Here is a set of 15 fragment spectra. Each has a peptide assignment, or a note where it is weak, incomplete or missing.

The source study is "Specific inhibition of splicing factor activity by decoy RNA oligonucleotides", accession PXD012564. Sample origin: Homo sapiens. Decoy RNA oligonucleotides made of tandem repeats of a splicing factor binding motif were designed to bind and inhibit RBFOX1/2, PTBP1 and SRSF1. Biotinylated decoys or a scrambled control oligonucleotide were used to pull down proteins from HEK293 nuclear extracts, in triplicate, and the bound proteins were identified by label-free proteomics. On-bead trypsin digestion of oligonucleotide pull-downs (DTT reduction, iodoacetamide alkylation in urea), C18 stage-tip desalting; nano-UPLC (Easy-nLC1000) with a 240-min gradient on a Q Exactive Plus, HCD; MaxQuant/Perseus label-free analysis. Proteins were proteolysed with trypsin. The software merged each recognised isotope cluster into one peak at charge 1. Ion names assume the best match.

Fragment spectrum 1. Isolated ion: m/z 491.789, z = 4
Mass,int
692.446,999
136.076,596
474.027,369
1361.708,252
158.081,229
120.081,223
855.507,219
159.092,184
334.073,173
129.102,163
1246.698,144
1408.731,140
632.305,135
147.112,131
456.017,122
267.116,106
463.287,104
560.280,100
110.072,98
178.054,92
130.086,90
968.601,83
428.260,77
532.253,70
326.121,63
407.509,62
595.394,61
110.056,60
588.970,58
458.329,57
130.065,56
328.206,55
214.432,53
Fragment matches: {"147.112": "y(1)", "458.329": "y(4)", "595.394": "y(5)", "692.446": "y(6)", "855.507": "y(7)", "428.260": "y(7)^2", "968.601": "y(8)", "129.102": "y(1)-18", "130.086": "y(1)-17", "110.072": "Imm-H", "136.076": "Imm-Y"}
Proposed sequence: IQKEALGGQALYPHVLVK (probable, 90%)
Monoisotopic mass: 1963.1255 Da; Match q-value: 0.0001; Source protein: Heterogeneous nuclear ribonucleoprotein U-like protein 1 (HNRNPUL1, Q9BUJ2); Residues: 358-375; Precursor neutral mass: 1963.127 Da

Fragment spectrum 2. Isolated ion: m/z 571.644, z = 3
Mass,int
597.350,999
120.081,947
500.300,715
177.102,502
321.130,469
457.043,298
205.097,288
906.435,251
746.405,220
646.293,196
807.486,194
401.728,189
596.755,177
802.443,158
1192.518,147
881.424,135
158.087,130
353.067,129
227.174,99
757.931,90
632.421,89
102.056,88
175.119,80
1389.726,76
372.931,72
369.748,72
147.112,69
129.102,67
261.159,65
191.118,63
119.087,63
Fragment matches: {"147.112": "y(1)", "746.405": "y(8)", "906.435": "y(9)", "500.300": "b(4)", "597.350": "b(5)", "807.486": "b(7)", "129.102": "y(1)-18", "227.174": "int. LL", "120.081": "Imm-F"}
Proposed sequence: RPVFPPLC[Carbamidomethyl]GDGLLSGK (probable, 90%)
Monoisotopic mass: 1711.9080 Da; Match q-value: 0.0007; Source protein: RNA-binding protein PNO1 (PNO1, Q9NRX1); Residues: 57-72; Precursor neutral mass: 1711.910 Da

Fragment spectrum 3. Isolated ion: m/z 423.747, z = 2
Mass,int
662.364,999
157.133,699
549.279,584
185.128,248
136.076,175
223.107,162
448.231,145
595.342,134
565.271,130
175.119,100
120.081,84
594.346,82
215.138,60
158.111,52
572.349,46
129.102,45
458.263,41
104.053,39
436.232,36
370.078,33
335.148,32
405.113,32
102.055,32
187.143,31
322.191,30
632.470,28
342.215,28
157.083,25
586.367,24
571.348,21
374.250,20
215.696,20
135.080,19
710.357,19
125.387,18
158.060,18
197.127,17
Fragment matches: {"175.119": "y(1)", "335.148": "y(2)", "448.231": "y(3)", "549.279": "y(4)", "662.364": "y(5)", "185.128": "b(2)", "157.133": "a(2)", "187.143": "int. IT-28", "197.127": "int. IT-18", "215.138": "int. IT"}
Proposed sequence: AIITIC[Carbamidomethyl]R (secure, 99%)
Monoisotopic mass: 845.4793 Da; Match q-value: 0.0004; Source protein: Small ribosomal subunit protein uS5m (MRPS5, P82675); Residues: 319-325; Precursor neutral mass: 845.479 Da

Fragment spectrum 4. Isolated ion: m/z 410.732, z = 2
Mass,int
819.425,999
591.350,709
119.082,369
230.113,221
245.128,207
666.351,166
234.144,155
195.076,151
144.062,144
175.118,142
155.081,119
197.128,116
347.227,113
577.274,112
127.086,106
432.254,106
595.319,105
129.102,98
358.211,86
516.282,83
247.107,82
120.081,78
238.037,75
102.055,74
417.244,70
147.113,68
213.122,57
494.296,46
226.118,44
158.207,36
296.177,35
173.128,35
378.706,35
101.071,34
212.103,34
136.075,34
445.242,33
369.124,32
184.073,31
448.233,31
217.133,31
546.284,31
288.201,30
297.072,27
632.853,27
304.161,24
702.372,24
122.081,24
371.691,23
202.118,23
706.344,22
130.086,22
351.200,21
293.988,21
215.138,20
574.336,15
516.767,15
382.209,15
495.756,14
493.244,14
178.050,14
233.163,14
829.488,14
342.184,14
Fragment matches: {"147.113": "y(1)", "234.144": "y(2)", "347.227": "y(3)", "494.296": "y(4)", "591.350": "y(5)", "296.177": "y(5)^2", "230.113": "b(2)", "129.102": "y(1)-18", "130.086": "y(1)-17", "702.372": "y(6)-17", "351.200": "y(6)-18^2", "212.103": "b(2)-18", "202.118": "a(2)", "358.211": "int. PFI", "445.242": "int. PFIS", "101.071": "Imm-Q", "120.081": "Imm-F"}
Proposed sequence: TQPFISK (secure, 99%)
Monoisotopic mass: 819.4491 Da; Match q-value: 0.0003; Source protein: Signal recognition particle subunit SRP54 (SRP54, P61011); Residues: 287-293; Precursor neutral mass: 819.449 Da

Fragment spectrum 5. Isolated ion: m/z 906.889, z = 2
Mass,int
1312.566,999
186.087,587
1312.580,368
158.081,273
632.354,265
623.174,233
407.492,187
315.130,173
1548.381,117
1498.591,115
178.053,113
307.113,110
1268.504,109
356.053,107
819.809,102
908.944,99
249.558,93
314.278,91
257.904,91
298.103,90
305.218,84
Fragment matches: {"1312.580": "y(11)", "186.087": "b(2)", "315.130": "b(3)", "298.103": "b(3)-17"}
Proposed sequence: NAEGEPVC[Carbamidomethyl]NAC[Carbamidomethyl]GLYMK (uncertain, 60%)
Precursor neutral mass: 1811.763 Da

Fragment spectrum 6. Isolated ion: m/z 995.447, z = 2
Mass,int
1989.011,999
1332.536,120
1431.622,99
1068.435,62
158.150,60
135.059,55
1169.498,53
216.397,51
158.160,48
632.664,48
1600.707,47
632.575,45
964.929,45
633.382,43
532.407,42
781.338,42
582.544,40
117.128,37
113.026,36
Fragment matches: {"1068.435": "y(9)", "1169.498": "y(10)", "1332.536": "y(11)", "1431.622": "y(12)", "1600.707": "y(14)-17"}
Proposed sequence: VGSESVVYTGDYNMTPDR (uncertain, 60%)
Precursor neutral mass: 1988.879 Da

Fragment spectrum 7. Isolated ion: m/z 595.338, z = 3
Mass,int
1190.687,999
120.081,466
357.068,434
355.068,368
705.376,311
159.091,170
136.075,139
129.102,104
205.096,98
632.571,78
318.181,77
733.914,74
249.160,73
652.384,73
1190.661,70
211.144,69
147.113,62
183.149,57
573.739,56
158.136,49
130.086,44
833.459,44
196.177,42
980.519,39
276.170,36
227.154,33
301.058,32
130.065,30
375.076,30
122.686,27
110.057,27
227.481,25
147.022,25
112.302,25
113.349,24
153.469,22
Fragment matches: {"147.113": "y(1)", "705.376": "y(7)", "652.384": "y(12)^2", "733.914": "y(13)^2", "205.096": "b(2)", "318.181": "b(3)", "129.102": "y(1)-18", "130.086": "y(1)-17", "183.149": "int. LP-28", "211.144": "int. LP", "276.170": "int. FK", "120.081": "Imm-F", "136.075": "Imm-Y"}
Proposed sequence: FGLYLPLFKPSVSTSK (probable, 90%)
Monoisotopic mass: 1782.9920 Da; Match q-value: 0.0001; Source protein: Electrogenic aspartate/glutamate antiporter SLC25A13, mitochondrial (SLC25A13, Q9UJS0); Residues: 654-669; Precursor neutral mass: 1782.992 Da

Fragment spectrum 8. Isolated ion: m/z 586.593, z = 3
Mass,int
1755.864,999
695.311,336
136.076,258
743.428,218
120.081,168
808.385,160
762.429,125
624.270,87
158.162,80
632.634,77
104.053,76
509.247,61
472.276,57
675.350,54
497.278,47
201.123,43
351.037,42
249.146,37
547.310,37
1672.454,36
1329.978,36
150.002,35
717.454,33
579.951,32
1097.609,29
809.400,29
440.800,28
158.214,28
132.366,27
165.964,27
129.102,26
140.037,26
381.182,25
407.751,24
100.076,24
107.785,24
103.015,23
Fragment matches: {"509.247": "y(4)", "624.270": "y(5)", "695.311": "y(6)", "808.385": "y(7)", "104.053": "Imm-M", "136.076": "Imm-Y"}
Proposed sequence: MVEDAC[Carbamidomethyl]MLLADYNGR (probable, 90%)
Monoisotopic mass: 1756.7583 Da; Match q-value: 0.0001; Source protein: Regulation of nuclear pre-mRNA domain-containing protein 1A (RPRD1A, Q96P16); Residues: 215-229; Precursor neutral mass: 1756.757 Da

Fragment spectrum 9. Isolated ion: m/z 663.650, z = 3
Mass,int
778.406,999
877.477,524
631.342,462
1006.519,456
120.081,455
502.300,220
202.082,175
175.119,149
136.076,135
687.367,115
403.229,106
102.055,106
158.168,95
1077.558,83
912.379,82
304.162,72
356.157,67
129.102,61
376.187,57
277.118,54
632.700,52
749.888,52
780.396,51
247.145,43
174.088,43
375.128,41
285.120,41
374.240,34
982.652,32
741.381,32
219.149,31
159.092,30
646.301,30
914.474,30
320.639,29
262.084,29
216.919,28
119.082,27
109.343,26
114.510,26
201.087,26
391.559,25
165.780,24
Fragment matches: {"175.119": "y(1)", "304.162": "y(2)", "403.229": "y(3)", "502.300": "y(4)", "631.342": "y(5)", "778.406": "y(6)", "877.477": "y(7)", "1006.519": "y(8)", "1077.558": "y(9)", "202.082": "b(2)", "912.379": "b(8)", "285.120": "b(3)-18", "356.157": "b(4)-18", "174.088": "a(2)", "201.087": "int. AE", "219.149": "int. VF-28", "247.145": "int. VF", "277.118": "int. FE", "376.187": "int. EVF", "102.055": "Imm-E", "120.081": "Imm-F", "136.076": "Imm-Y"}
Proposed sequence: NSTAFYNNAEVFEVVER (secure, 99%)
Monoisotopic mass: 1987.9276 Da; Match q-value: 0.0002; Source protein: Probable helicase with zinc finger domain (HELZ, P42694); Residues: 914-930; Precursor neutral mass: 1987.928 Da

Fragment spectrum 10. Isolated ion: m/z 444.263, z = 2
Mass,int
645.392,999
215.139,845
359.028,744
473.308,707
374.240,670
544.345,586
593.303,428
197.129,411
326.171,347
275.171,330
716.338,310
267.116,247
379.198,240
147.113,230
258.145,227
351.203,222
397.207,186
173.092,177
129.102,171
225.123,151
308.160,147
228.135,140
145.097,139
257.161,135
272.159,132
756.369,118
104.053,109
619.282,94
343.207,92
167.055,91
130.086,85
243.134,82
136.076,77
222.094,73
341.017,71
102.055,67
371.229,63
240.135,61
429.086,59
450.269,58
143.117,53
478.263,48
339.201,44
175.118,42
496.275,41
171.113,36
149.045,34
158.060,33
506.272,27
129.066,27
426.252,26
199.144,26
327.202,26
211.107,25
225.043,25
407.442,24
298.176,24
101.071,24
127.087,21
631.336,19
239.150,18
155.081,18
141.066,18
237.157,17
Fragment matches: {"147.113": "y(1)", "275.171": "y(2)", "374.240": "y(3)", "473.308": "y(4)", "237.157": "y(4)^2", "544.345": "y(5)", "645.392": "y(6)", "243.134": "b(2)", "129.102": "y(1)-18", "130.086": "y(1)-17", "257.161": "y(2)-18", "258.145": "y(2)-17", "371.229": "y(7)-17^2", "225.123": "b(2)-18", "326.171": "b(3)-18", "397.207": "b(4)-18", "496.275": "b(5)-18", "102.055": "a(1)", "215.139": "a(2)", "143.117": "int. AV-28", "145.097": "int. TA-28", "155.081": "int. TA-18", "171.113": "int. AV", "173.092": "int. TA", "199.144": "int. VV", "228.135": "int. VQ", "272.159": "int. TAV", "327.202": "int. VVQ", "101.071": "Imm-Q"}
Proposed sequence: ELTAVVQK (secure, 99%)
Monoisotopic mass: 886.5124 Da; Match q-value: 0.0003; Source protein: Small ribosomal subunit protein uS3 (RPS3, P23396); Residues: 68-75; Precursor neutral mass: 886.511 Da

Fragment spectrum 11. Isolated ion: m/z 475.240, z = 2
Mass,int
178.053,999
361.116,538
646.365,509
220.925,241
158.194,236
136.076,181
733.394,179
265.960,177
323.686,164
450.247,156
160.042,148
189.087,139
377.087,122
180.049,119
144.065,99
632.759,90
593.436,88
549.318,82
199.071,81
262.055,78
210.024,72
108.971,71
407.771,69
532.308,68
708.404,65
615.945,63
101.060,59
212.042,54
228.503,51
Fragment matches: {"450.247": "y(3)", "549.318": "y(4)", "646.365": "y(5)", "323.686": "y(5)^2", "733.394": "y(6)", "199.071": "b(2)-18", "189.087": "a(2)"}
Proposed sequence: DTSPVFQR (secure, 99%)
Monoisotopic mass: 948.4665 Da; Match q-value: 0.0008; Source protein: Midasin (MDN1, Q9NU22); Residues: 118-125; Precursor neutral mass: 948.465 Da

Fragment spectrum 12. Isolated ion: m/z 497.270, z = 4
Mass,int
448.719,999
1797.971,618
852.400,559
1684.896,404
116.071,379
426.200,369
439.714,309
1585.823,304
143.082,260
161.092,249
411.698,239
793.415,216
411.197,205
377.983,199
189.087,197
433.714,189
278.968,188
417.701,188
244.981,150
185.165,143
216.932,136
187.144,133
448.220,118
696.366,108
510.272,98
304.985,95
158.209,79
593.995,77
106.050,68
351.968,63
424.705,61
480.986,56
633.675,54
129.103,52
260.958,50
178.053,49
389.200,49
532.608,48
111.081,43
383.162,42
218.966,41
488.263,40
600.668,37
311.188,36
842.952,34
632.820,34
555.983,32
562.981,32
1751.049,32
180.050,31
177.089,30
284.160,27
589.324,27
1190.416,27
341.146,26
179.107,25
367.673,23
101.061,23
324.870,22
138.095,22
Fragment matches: {"510.272": "y(4)", "1684.896": "y(16)", "842.952": "y(16)^2", "1797.971": "y(17)", "189.087": "b(2)", "284.160": "b(3)-18", "161.092": "a(2)"}
Proposed sequence: TSLGITSVLTMTTLGTFSR (uncertain, 60%)
Precursor neutral mass: 1985.051 Da

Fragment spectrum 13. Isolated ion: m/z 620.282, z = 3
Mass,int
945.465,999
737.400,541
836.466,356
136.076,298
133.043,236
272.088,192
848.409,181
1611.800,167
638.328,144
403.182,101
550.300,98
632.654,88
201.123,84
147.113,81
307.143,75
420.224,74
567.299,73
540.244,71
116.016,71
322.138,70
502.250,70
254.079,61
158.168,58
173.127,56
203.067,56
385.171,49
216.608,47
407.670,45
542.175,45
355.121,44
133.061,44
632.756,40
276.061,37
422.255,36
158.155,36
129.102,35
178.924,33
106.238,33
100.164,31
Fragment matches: {"147.113": "y(1)", "848.409": "y(7)", "945.465": "y(8)", "322.138": "b(3)", "540.244": "b(5)", "129.102": "y(1)-18", "133.043": "Imm-C(cam)", "136.076": "Imm-Y"}
Proposed sequence: TGYAFVDC[Carbamidomethyl]PDESWALK (probable, 90%)
Monoisotopic mass: 1857.8244 Da; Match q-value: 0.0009; Source protein: Insulin-like growth factor 2 mRNA-binding protein 3 (IGF2BP3, O00425); Residues: 37-52; Precursor neutral mass: 1857.824 Da

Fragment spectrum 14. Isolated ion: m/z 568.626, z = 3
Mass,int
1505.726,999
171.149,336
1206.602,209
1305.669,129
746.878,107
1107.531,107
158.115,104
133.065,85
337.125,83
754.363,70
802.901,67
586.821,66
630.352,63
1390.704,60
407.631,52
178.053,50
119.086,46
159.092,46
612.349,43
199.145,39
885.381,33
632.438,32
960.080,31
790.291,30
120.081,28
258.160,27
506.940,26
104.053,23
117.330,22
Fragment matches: {"630.352": "y(5)", "586.821": "y(10)^2", "1390.704": "y(12)", "1505.726": "y(13)", "802.901": "y(14)^2", "199.145": "b(2)", "612.349": "y(5)-18", "171.149": "a(2)", "104.053": "Imm-M"}
Proposed sequence: VVDSMDALDKVVQER (probable, 90%)
Monoisotopic mass: 1702.8560 Da; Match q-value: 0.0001; Source protein: Large ribosomal subunit protein uL29m (MRPL47, Q9HD33); Residues: 135-149; Precursor neutral mass: 1702.856 Da

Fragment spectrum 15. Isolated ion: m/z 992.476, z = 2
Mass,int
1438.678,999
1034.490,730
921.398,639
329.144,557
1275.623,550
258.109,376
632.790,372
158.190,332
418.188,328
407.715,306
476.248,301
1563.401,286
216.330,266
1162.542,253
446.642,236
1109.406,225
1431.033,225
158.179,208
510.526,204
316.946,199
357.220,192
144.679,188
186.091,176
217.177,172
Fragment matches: {"476.248": "y(4)", "921.398": "y(8)", "1034.490": "y(9)", "1162.542": "y(10)", "1275.623": "y(11)", "1438.678": "y(12)", "418.188": "b(5)", "258.109": "b(3)-18", "329.144": "b(4)-18"}
Proposed sequence: SSTAAQYLQIC[Carbamidomethyl]DGINTNK (probable, 90%)
Monoisotopic mass: 1982.9368 Da; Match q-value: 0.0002; Source protein: Zinc finger protein 711 (ZNF711, Q9Y462); Residues: 333-350; Precursor neutral mass: 1982.937 Da